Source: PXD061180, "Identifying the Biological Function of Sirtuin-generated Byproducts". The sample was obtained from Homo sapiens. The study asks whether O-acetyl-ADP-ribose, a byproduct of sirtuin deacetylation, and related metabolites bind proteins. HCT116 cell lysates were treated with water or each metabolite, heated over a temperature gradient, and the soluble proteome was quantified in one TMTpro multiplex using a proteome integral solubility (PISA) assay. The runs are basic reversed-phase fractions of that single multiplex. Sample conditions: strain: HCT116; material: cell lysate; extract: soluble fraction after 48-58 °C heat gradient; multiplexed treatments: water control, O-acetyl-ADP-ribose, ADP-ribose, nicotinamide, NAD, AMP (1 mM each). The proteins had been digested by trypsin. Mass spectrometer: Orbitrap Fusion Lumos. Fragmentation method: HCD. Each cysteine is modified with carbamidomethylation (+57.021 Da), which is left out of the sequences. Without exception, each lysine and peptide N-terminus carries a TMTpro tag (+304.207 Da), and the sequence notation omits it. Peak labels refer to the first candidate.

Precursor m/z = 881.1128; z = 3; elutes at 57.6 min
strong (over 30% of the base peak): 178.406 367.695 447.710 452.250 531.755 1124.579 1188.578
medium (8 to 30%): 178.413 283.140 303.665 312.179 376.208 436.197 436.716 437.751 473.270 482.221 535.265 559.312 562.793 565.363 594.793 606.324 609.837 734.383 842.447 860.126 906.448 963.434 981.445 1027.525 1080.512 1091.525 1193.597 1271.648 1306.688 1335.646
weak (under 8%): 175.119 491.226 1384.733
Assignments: 175.119: y1, 283.140: int PGQ, 436.197: y4, 452.250: b1, 535.265: y5, 562.793: y12-64^2+, 594.793: y12^2+, 606.324: b3, 734.383: b4, 842.447: y9-64, 906.448: y9, 963.434: b6-18, 981.445: b6, 1027.525: y11-64, 1080.512: b7, 1091.525: y11, 1124.579: y12-64, 1188.578: y12, 1193.597: b8, 1271.648: y13-64, 1306.688: b9, 1335.646: y13, 1384.733: y14-64
Call: M(ox)PGQCSVLLFPGQGSQVVGM(ox)GR
Confidence: 99%
Mods: oxidation on M1 and oxidation on M20 | Formula: C106[13C]7H186N30[15N]2O34S3 | Error: +0.7 ppm | Matched intensity: 57% | Cleavages seen: 13 of 21 | Taxon: Homo sapiens